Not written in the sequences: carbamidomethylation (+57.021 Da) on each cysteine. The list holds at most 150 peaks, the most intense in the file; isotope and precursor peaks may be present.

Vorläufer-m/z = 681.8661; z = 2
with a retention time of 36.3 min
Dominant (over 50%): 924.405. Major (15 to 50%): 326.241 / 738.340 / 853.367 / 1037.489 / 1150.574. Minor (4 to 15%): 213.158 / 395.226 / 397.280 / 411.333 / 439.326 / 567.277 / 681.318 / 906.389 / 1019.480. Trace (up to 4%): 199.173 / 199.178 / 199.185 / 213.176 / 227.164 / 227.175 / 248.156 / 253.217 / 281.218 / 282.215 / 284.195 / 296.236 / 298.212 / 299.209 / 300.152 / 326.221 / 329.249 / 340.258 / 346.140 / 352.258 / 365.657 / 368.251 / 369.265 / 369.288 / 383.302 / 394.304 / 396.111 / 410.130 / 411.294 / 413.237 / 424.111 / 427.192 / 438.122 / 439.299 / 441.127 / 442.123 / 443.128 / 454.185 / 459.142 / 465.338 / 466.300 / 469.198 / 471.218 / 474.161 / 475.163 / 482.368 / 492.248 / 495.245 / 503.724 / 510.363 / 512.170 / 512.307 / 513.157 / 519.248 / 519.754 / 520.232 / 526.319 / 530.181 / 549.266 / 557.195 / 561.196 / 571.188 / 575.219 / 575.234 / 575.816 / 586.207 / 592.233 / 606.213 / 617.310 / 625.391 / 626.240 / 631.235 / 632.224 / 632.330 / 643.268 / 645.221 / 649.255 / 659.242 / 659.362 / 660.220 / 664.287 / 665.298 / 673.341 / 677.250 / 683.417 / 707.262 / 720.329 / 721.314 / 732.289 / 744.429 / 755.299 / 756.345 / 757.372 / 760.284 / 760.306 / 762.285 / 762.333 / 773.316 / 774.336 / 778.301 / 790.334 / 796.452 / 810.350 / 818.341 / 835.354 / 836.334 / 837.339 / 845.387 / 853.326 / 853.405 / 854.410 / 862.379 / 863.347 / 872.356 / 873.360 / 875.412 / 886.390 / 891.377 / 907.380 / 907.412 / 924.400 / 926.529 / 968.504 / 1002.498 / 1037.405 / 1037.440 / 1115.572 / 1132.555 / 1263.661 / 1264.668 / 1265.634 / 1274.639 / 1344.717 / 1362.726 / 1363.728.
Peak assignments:
y2: 248.156
y3: 395.226
y5: 567.277
y7: 738.340
y8: 853.367
y8^2+: 427.192
y9: 924.405
y10: 1037.489
y10^2+: 519.248
y11: 1150.574
y12: 1263.661
y12^2+: 632.330
b2: 213.158
b3: 326.241
b4: 439.326
b5: 510.363
b6: 625.391
b8: 796.452
b10: 968.504
b11: 1115.572
y4-H2O: 492.248
y5-H2O: 549.266
y6-NH3: 664.287
y7-H2O: 720.329
y7-NH3: 721.314
y8-H2O: 835.354
y8-NH3: 836.334
y9-H2O: 906.389
y9-NH3: 907.380
y9-NH3^2+: 454.185
y10-H2O: 1019.480
y11-H2O: 1132.555
a4: 411.333
a5: 482.368
precursor: 1362.726
internal LL-CO: 199.178
internal LL: 227.175
internal LIA: 298.212
internal IAD: 300.152
internal LLI: 340.258
internal LLIA: 411.294
internal LIAD: 413.237
y10^2+ isotope: 519.754
y8-NH3 isotope: 837.339
y12 isotope: 1264.668
precursor isotope: 1363.728
First choice: VLLIADGNGDFTK, very strong
Mods: none; Molecular formula: C61H99N15O20; Calculated mass: 1361.7191 Da; Protein's organism: Caulobacter vibrioides; Termini: one end was not made by the enzyme; Order not shown by the fragments: G7-N8, G9-D10, T12-K13

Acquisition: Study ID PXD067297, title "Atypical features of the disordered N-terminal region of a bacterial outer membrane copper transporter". Organism(s): Caulobacter vibrioides NA1000. The sample: strain: NA1000; medium: PYE. The enzyme used for digestion was trypsin. The peptides were measured on timsTOF Pro.